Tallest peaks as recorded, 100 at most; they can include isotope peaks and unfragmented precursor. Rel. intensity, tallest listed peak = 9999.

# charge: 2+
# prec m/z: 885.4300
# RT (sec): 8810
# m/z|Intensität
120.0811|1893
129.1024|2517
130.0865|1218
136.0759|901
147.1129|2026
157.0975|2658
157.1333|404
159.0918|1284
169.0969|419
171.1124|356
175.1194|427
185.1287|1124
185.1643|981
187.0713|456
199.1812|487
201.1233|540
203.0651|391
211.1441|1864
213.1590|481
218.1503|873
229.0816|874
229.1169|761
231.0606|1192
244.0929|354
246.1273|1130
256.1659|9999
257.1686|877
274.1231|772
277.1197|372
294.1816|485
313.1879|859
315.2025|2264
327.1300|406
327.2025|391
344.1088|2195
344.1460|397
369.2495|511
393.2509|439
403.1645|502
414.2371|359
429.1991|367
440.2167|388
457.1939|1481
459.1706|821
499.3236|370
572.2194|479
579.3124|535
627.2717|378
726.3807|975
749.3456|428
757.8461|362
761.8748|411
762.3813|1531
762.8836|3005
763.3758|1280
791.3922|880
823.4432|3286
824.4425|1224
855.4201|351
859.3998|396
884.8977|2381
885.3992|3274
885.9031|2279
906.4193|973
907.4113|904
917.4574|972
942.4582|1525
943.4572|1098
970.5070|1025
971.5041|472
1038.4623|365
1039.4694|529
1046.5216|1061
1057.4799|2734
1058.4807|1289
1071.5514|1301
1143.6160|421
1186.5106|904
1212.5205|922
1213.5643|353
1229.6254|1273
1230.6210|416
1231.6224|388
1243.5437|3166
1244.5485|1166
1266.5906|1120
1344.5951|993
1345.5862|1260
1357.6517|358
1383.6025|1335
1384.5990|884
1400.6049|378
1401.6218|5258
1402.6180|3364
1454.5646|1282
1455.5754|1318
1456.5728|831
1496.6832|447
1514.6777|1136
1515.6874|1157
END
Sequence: GVVIGTGEN[Deamidated]SEFGEVFK - 0.99
Modified residues: deamidation on N9
Molecular formula: C79H120N18O28
Theoretical neutral mass: 1768.8519 Da
Precursor mass error: -3.7 ppm
Matched intensity: 48%
Bond coverage: 14 of 16
Stretches of unproven order: G1-V2, G13-E14
Assigned peaks: 256.1659 b3 | 1401.6218 y13 | 1402.6180 y13 M+1 | 1243.5437 y11 | 1057.4799 y9 | 157.0975 b2 | 129.1024 a2 | 147.1129 y1 | 120.0811 immonium F | 942.4582 y8 | 1383.6025 y13-H2O | 1058.4807 y9 M+1 | 130.0865 y1-NH3 | 1244.5485 y11 M+1 | 1515.6874 y14 M+1 | 1514.6777 y14 | 943.4572 y8 M+1 | 1344.5951 y12 | 185.1643 int VI-CO | 726.3807 y6 | 1186.5106 y10 | 1384.5990 y13-H2O M+1 | 257.1686 b3 M+1 | 229.1169 int EV | 201.1233 int EV-CO | 579.3124 y5 | 1039.4694 y9-H2O | 369.2495 b4 | 294.1816 y2 | 213.1590 int VI | 187.0713 int GE | 1496.6832 y14-H2O | 393.2509 y3 | 749.3456 y14-NH3^2 | 203.0651 int N[Deamidated]S | 277.1197 int EF | 757.8461 y14^2 | 171.1124 int IG | 855.4201 y7

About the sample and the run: Source species: Homo sapiens. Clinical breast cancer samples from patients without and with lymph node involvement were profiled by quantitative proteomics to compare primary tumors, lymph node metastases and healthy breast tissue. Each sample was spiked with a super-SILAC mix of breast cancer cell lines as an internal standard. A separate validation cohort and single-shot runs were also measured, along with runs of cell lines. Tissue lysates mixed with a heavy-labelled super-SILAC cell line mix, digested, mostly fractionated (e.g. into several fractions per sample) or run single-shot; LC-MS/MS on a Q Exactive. The digest was prepared with trypsin. Fragmentation was carried out by HCD.